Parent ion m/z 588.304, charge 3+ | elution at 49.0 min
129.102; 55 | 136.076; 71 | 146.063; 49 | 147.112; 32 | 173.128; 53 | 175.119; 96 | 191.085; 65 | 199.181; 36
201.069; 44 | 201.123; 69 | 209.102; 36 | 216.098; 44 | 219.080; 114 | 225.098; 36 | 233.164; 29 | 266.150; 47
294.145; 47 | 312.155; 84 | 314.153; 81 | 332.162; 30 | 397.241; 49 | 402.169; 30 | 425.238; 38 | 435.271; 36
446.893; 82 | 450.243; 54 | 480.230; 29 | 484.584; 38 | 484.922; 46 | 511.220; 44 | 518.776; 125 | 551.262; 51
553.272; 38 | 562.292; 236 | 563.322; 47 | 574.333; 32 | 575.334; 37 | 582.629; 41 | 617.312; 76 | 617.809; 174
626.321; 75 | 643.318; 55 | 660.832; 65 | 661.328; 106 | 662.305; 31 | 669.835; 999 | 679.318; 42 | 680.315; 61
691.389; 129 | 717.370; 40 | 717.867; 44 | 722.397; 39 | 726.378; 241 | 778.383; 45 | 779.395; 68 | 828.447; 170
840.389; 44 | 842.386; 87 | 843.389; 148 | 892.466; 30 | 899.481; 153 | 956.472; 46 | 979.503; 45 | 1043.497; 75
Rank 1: [-17.0265]-QSLLSQSHAHQQFLR (99%)
Formula: C77H119N25O23
Theoretical neutral mass: 1761.8911 Da
Explained intensity: 65%
Backbone bonds with an ion: 10 of 14
Observed mass: 1761.890 Da
Order not fixed by the main ion series: Q1-L3, F13-L14
What each peak is: 173.128 internal SL-CO, 175.119 y_1, 201.123 internal SL, 209.102 internal HA, 216.098 internal SQ, 225.098 internal SH, 294.145 b_3-H2O, 312.155 b_3, 397.241 a_4, 425.238 b_4, 435.271 y_3, 450.243 y_7(2+), 484.584 y_12(3+), 484.922 y_12(3+) M+1, 518.776 y_8(2+), 562.292 y_9(2+), 582.629 parent-NH3(3+), 617.312 y_10-H2O(2+), 617.809 y_10-NH3(2+), 626.321 y_10(2+), 660.832 y_11-H2O(2+), 661.328 y_11-NH3(2+), 669.835 y_11(2+), 691.389 y_5, 717.370 y_12-H2O(2+), 717.867 y_12-NH3(2+), 726.378 y_12(2+), 828.447 y_6, 899.481 y_7

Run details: The sample originates from Bos taurus. Protease for the digest: trypsin. Instrument for these spectra: Q Exactive HF.